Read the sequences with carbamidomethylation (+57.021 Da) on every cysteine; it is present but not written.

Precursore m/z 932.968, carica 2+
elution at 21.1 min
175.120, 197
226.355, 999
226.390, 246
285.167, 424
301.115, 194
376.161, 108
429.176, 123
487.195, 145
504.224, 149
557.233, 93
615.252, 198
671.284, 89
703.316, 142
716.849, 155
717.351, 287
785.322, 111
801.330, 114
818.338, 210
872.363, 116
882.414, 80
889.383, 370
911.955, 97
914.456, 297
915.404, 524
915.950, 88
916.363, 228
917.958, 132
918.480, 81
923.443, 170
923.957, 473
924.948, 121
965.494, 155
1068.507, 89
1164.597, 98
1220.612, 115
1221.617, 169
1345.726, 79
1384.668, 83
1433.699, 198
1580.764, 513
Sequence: GARPVSSAASVYAGAGGSGSR, moderate
Neutral mass: 1863.921 Da
Annotated peaks:
175.120, 197 "y1+"
226.355, 999 "?"
226.390, 246 "?"
285.167, 424 "b3+"
301.115, 194 "?"
376.161, 108 "?"
429.176, 123 "?"
487.195, 145 "?"
504.224, 149 "?"
557.233, 93 "?"
615.252, 198 "?"
671.284, 89 "?"
703.316, 142 "?"
716.849, 155 "?"
717.351, 287 "?"
785.322, 111 "?"
801.330, 114 "?"
818.338, 210 "?"
872.363, 116 "?"
882.414, 80 "y10+"
889.383, 370 "?"
911.955, 97 "?"
914.456, 297 "?"
915.404, 524 "?"
915.950, 88 "?"
916.363, 228 "?"
917.958, 132 "?"
918.480, 81 "?"
923.443, 170 "?"
923.957, 473 "parent-H2O++"
924.948, 121 "?"
965.494, 155 "?"
1068.507, 89 "y12+"
1164.597, 98 "?"
1220.612, 115 "?"
1221.617, 169 "?"
1345.726, 79 "?"
1384.668, 83 "y16+"
1433.699, 198 "?"
1580.764, 513 "y18+"

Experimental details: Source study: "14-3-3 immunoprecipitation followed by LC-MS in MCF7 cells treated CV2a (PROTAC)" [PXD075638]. Species: Homo sapiens. Enzymatic digestion was performed using trypsin. The peptide ions were fragmented by HCD; the mass spectrometer was Orbitrap Exploris 480.